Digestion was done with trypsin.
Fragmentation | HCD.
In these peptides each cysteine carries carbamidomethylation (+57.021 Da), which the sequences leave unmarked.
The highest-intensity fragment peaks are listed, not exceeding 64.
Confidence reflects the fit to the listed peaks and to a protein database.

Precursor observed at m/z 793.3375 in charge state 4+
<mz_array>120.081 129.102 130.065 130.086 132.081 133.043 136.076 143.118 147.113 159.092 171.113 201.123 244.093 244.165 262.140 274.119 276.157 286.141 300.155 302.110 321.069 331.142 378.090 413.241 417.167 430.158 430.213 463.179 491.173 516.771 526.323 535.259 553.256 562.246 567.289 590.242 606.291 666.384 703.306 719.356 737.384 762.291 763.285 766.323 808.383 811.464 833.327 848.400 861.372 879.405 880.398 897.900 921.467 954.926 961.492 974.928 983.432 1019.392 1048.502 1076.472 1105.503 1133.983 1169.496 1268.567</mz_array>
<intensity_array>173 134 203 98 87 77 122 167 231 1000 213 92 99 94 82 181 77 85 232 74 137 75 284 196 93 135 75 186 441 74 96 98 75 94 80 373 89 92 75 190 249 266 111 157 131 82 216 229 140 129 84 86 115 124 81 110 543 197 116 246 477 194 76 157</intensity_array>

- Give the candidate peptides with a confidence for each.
  - CCGLVN[Deamidated]GAADWGNNFQHYPELCACLDK	0.99

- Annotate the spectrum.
  imm F 120.081, y1-H2O 129.102, y1-NH3 130.086, a1 133.043, imm Y 136.076, GL-CO internal 143.118, y1 147.113, imm W 159.092, GL internal 171.113, N[Deamidated]GA internal 244.093, y2 262.140, b2 321.069, CGL internal 331.142, b3 378.090, CGLV internal 430.213, a4 463.179, b4 491.173, y4 535.259, y9^2 553.256, a5 562.246, b5 590.242, y5 606.291, b7 762.291, y6 766.323, b8 833.327, y7 879.405, y14^2 897.900, y15^2 954.926, y16-NH3^2 974.928, y16^2 983.432, b10 1019.392, y17^2 1076.472, y9 1105.503, y18^2 1133.983, y19^2 1169.496, y10 1268.567

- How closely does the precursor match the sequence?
  Theoretical m/z = 793.3360, thus error = +1.8 ppm.

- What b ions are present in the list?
  b2, b3, b4, b5, b7, b8 and b10.

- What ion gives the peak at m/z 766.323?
  m/z 766.323: y6, the last 6 residues (CACLDK), charge 1+.

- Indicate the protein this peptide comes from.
  Tetraspanin-8 (TSPAN8, P19075), residues 151 to 177.